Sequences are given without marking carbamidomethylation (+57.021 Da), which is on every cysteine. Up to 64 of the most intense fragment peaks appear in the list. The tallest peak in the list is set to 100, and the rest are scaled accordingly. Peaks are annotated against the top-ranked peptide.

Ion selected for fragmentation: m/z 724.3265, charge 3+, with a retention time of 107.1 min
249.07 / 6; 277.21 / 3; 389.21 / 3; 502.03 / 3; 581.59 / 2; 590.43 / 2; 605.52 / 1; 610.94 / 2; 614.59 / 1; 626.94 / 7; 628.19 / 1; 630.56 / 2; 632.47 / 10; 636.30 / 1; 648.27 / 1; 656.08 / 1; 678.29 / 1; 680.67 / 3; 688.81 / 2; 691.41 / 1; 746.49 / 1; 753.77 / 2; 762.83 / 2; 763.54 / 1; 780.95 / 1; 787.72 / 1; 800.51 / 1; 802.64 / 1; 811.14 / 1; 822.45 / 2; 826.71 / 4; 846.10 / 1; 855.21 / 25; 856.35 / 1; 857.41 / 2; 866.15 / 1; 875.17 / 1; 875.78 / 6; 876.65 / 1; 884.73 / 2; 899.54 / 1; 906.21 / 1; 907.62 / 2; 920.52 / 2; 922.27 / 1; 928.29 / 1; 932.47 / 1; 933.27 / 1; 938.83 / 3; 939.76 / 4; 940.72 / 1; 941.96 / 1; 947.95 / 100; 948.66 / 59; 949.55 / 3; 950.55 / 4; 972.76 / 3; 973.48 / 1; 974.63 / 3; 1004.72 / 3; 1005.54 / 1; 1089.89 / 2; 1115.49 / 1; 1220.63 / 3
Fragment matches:
  826.71 y13²⁺
  855.21 y14²⁺
  947.95 y15²⁺
  277.21 b2
  948.66 b15²⁺
  938.83 y15-H2O²⁺
  249.07 a2
  632.47 b11-H2O²⁺ or y15³⁺
First choice: YIWGQNVMSSDKYCYEK
ID confidence: 99%
Mods: only the fixed ones
Molecular formula: C97H139N23O30S2
Precursor error: +3.5 ppm
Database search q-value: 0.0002
Protein: ADAM metallopeptidase domain 22 (ADAM22, F1MY31)
Protein positions: 558-574
Protein's organism: Bos taurus
Precursor neutral mass: 2169.958 Da
Order not shown by the fragments: Y1-I2, Q5-Y15, E16-K17

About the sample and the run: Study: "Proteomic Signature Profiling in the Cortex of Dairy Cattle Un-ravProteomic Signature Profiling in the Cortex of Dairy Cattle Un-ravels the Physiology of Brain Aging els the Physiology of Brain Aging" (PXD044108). Sample origin: Bos taurus. The digest was prepared with trypsin. MS instrument: LTQ Orbitrap | fragmentation: CID. Expect fragment mass errors of up to 0.5 m/z.